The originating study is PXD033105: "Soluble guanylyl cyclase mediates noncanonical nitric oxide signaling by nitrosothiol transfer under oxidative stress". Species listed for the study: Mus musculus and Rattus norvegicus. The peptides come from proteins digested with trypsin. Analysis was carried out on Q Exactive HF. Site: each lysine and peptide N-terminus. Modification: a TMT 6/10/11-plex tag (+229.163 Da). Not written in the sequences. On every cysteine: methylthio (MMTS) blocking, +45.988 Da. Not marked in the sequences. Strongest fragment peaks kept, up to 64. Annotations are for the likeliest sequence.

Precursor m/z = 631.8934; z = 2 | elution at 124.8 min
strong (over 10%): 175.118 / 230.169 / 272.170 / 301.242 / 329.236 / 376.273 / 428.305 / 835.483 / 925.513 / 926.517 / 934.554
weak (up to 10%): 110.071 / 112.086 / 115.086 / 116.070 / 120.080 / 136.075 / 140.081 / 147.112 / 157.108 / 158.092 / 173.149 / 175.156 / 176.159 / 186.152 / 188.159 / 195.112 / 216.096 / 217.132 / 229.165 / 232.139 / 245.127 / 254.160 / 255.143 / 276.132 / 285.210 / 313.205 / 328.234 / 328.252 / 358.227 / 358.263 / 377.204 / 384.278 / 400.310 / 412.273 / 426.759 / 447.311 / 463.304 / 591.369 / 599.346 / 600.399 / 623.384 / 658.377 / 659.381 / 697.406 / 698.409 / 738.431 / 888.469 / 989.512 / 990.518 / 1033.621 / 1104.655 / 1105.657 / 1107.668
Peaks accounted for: 376.273 (y1 +K) | 463.304 (y2 +S) | 591.369 (y3 +Q) | 738.431 (y4 +F) | 835.483 (y5 +P) | 934.554 (y6 +V) | 329.236 (b1 +V) | 428.305 (b2 +V) | 358.263 (y1-18) | 301.242 (a1) | 400.310 (a2) | 623.384 (prec-17^2) | 120.080 (imm(F)) | 230.169 (intact tag)
Interpretation: VVPFQSK - 0.99
Mods: only the fixed ones; Molecular formula: C54[13C]8H101N11[15N]2O14; Intensity explained: 50%; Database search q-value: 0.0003; Neutral mass: 1261.772 Da